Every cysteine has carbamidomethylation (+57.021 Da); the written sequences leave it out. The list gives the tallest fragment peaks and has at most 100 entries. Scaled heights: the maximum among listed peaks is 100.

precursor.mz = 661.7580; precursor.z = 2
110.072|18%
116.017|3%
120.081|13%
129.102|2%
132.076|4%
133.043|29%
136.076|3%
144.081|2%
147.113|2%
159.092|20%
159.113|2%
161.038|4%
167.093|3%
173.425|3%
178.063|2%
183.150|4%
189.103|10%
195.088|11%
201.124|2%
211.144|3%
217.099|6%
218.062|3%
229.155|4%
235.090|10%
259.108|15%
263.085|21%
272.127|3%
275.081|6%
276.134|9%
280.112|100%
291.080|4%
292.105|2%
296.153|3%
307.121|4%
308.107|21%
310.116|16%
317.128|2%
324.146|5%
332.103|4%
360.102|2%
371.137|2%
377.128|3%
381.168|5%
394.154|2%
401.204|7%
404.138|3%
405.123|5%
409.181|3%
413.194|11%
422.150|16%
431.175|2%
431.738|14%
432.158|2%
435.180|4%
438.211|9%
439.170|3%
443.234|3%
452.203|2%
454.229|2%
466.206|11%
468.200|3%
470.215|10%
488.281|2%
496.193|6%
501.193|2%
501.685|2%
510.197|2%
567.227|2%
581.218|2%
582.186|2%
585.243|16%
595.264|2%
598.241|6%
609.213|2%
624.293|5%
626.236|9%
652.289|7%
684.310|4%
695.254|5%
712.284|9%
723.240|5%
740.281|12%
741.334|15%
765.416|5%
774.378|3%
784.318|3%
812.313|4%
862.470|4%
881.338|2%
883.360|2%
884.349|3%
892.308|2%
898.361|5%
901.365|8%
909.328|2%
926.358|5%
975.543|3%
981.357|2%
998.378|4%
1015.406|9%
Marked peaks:
  276.134 y2 +WA
  413.194 y3 +H
  470.215 y4 +G
  585.243 y5 +D
  684.310 y6 +V
  741.334 y7 +G
  901.365 y8 +C
  1015.406 y9 +N
  308.107 b2 +CF
  422.150 b3 +N
  582.186 b4 +C
  452.203 y4-H2O
  567.227 y5-H2O
  883.360 y8-H2O
  998.378 y9-NH3
  404.138 b3-H2O
  405.123 b3-NH3
  892.308 b8-H2O
  133.043 a1
  280.112 a2
  394.154 a3
  167.093 int GH-CO
  195.088 int GH
  272.127 int GVD
  275.081 int NC
  296.153 int HW-CO
  310.116 int DGH
  317.128 int CGV
  324.146 int HW
  332.103 int NCG
  381.168 int GHW
  409.181 int VDGH
  431.175 int NCGV
  432.158 int CGVD
  496.193 int DGHW
  110.072 imm(H)
  120.081 imm(F)
  159.092 imm(W)
Candidate sequences:
- CFNCGVDGHWA (0.99)
Modifications: only the fixed ones; Molecular formula: C56H75N17O17S2; Calculated monoisotopic mass: 1321.4968 Da; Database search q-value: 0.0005; Precursor neutral mass: 1321.501 Da; Specificity: one end was not made by the enzyme; Order not shown by the fragments: C1-F2, W10-A11

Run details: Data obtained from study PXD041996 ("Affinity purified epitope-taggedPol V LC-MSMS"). Species sampled: Arabidopsis thaliana. Sample details: strain: T87 cell line; material: cultured cells; genotype: stably expressing 3xFLAG-10xHis-NRPE1 and GFP; extract: anti-FLAG affinity purified Pol V complex; medium: JPL3 medium. Protease for the digest: trypsin. Tandem mass spectra were obtained on Q Exactive by means of HCD fragmentation.